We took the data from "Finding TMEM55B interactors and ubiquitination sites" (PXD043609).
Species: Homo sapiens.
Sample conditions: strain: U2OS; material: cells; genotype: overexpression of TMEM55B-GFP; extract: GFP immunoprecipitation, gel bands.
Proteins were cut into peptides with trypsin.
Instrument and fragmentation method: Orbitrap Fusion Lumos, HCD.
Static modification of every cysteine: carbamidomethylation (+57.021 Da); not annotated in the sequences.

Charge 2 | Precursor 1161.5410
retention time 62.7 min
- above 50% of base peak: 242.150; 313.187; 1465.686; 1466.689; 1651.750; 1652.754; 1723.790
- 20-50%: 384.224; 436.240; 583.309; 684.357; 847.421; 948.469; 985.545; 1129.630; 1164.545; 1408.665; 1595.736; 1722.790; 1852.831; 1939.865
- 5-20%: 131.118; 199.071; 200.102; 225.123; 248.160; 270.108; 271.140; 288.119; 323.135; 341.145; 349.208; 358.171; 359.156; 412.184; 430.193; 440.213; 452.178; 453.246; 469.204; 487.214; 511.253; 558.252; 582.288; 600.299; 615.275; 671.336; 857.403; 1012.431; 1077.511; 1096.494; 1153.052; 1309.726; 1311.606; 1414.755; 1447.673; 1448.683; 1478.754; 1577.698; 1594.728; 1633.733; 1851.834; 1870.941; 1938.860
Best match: IQAASEAGEGPFSETYTFSTTK
Est. probability: 0.99
Mods: none | Elemental formula: C102H152N24O38 | Explained intensity: 85% | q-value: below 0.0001 | Source protein: Fibronectin type III domain-containing protein 3B (FNDC3B, Q53EP0) | Taxon: Homo sapiens | Precursor neutral mass: 2321.067 Da
Assignments: {"200.102": "int QA", "225.123": "b2-NH3", "242.150": "b2", "248.160": "y2", "270.108": "int ASE-H2O", "271.140": "int QAA", "288.119": "int ASE", "313.187": "b3", "341.145": "int GEGP", "349.208": "y3", "358.171": "int QAAS", "359.156": "int AASE", "384.224": "b4", "412.184": "int YTF", "436.240": "y4", "453.246": "b5-H2O", "582.288": "b6-H2O", "583.309": "y5", "600.299": "b6", "671.336": "b7", "684.357": "y6", "847.421": "y7", "857.403": "b9", "948.469": "y8", "1077.511": "y9", "1096.494": "y21-NH3 2+", "1164.545": "y10", "1311.606": "y11", "1408.665": "y12", "1447.673": "y13-H2O", "1448.683": "y13-H2O isotope", "1465.686": "y13", "1466.689": "y13 isotope", "1577.698": "y14-NH3", "1594.728": "y14", "1595.736": "y14 isotope", "1633.733": "y15-H2O", "1651.750": "y15", "1652.754": "y15 isotope", "1722.790": "y16", "1723.790": "y16 isotope", "1851.834": "y17", "1852.831": "y17 isotope", "1938.860": "y18", "1939.865": "y18 isotope"}